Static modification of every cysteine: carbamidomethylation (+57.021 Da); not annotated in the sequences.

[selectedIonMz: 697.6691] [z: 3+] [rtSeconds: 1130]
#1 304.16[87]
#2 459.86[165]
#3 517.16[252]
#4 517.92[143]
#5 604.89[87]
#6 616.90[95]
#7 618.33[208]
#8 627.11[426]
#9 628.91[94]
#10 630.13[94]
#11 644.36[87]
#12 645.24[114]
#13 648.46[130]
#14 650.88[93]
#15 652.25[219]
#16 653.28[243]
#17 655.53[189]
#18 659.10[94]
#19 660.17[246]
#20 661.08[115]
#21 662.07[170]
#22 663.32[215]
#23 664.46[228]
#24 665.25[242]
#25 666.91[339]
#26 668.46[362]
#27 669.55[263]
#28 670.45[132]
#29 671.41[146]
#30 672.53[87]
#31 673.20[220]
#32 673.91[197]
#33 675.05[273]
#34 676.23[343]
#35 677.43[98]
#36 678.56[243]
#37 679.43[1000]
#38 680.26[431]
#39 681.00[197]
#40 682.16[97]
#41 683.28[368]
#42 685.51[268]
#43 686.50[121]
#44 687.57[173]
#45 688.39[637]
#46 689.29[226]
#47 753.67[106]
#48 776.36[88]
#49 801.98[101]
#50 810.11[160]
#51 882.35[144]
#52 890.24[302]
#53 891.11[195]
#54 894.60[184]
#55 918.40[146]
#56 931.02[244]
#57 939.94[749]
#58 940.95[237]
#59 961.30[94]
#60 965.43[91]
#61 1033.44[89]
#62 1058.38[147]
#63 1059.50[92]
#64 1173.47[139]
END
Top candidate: VIVCNTKQDN(+0.98)NWGKEER 90%
Mods: deamidation on N10
Molecular formula: C87H139N27O31S
Precursor mass error: +0.2 ppm
Bonds covered: 8 of 16
Source protein: Galectin-3 (Lgals3, P16110)
Protein's organism: Mus musculus
Precursor neutral mass: 2089.985 Da
Residues whose order the peaks leave open: V1-I2, C4-N5, T6-D9, G13-E15, E16-R17
Annotated peaks:
- y2, 304.16
- y7^2+, 459.86
- y8^2+, 517.16
- y5, 618.33
- y15^3+, 627.11
- b11^2+, 644.36
- y12^2+, 753.67
- y14^2+, 890.24
- b15^2+, 894.60
- y7, 918.40
- y15^2+, 939.94
- y8, 1033.44
- b9, 1058.38
- b9 isotope, 1059.50
- b10, 1173.47

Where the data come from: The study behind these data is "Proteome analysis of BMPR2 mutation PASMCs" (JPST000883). Sampled organism(s): Mus musculus. Proteins were cut into peptides with trypsin. The experiment used Orbitrap Fusion ETD as its mass spectrometer. Fragment masses are of low resolution, good to about 0.5 m/z.